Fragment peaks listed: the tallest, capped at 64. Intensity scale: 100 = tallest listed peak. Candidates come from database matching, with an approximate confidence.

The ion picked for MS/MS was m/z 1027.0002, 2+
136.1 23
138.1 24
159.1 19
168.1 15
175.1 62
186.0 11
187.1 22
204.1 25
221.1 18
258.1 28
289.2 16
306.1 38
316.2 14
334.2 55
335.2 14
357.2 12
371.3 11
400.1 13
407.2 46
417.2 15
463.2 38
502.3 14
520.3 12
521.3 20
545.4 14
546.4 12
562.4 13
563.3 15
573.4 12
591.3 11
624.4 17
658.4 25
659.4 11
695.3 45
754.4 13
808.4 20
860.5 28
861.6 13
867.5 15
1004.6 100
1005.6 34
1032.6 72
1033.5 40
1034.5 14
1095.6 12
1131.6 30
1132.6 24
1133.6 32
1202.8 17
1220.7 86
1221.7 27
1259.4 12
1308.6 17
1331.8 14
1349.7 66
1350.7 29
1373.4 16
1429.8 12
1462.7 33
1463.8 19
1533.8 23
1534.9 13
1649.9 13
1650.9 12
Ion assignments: y3 +PYK at 407.2, y4 +N at 521.3, y5 +C at 624.4, y6 +A at 695.3, y7 +I at 808.4, y9 +PV at 1004.6, y10 +E at 1133.6, y11 +S at 1220.7, y12 +E at 1349.7, y13 +L at 1462.7, y14 +A at 1533.8, y16 2+ +GE at 860.5, b2 +YG at 221.1, b3 +I at 334.2, b5 +GE at 520.3, b6 +A at 591.3, b14 at 1429.8, b2-NH3 at 204.1, b3-H2O at 316.2, b5-H2O at 502.3, b6-H2O at 573.4, a3 at 306.1, a6 at 563.3, y9 isotope at 1005.6, y11 isotope at 1221.7, y12 isotope at 1350.7, y13 isotope at 1463.8, y14 isotope at 1534.9
Peptide: YGIGEALESEPVIACNPYK (99%)
Matched intensity: 54%
Source protein: Titin (Ttn, A2ASS6)
Location: 26671-26689
Observed mass: 2051.986 Da
Residues whose order the peaks leave open: Y1-G2, G4-E5, P11-V12, P17-K19

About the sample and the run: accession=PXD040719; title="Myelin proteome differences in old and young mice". Sample species: Mus musculus. The sample: strain: C57BL/6J; material: sciatic nerve myelin fraction (pooled nerves); extract: myelin isolated by sucrose gradient ultracentrifugation. Protease: trypsin. Tandem mass spectra were obtained on Orbitrap Fusion Lumos by means of HCD fragmentation. Expect fragment mass errors of up to 0.5 m/z.